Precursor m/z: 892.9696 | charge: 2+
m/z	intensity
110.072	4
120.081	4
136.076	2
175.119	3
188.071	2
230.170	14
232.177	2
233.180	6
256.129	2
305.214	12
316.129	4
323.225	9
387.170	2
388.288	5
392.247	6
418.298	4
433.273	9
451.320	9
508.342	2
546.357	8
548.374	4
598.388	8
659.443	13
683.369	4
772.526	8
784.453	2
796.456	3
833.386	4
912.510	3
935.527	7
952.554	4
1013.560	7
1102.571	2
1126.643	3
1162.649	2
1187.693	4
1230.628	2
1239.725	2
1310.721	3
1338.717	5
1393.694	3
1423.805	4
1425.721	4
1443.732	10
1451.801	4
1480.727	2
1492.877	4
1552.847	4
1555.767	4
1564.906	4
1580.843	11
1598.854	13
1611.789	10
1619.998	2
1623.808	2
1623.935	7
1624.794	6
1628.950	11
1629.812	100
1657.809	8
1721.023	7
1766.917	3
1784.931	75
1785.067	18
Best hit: [+304.2071]-SYQLRPGTMIEW 0.90
Modifications: a TMTpro tag on the N-terminus
Mass error: -0.3 ppm
Explained intensity: 31%
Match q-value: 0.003
Source protein: Protein NipSnap homolog 2 (NIPSNAP2, A0A9F2QXC0)
Organism: Python bivittatus
Residues the ladder does not order: P6-M9
Peaks accounted for: 1784.931 -> prec+; 305.214 -> tag ion; 1580.843 -> b11+; 935.527 -> b5-NH3+; 392.247 -> b1+; 1338.717 -> b9+; 1423.805 -> a10+; 952.554 -> b5+; 1552.847 -> a11+; 1451.801 -> b10+; 316.129 -> y2-H2O+; 833.386 -> y7+; 683.369 -> b3+; 1310.721 -> a9+; 1393.694 -> y11+; 796.456 -> b4+; 1102.571 -> y9+; 136.076 -> imm. Y; 1230.628 -> y10+

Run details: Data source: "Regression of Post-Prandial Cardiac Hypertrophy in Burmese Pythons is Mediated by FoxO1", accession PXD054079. Sample organism: Python bivittatus. Conditions of this sample: material: heart ventricle tissue; mixed: pooled feeding timepoints (TMT multiplex). Proteolysis: trypsin. MS used: Q Exactive HF-X. Processing: isotope clusters collapsed and converted to charge 1; other peaks left as measured.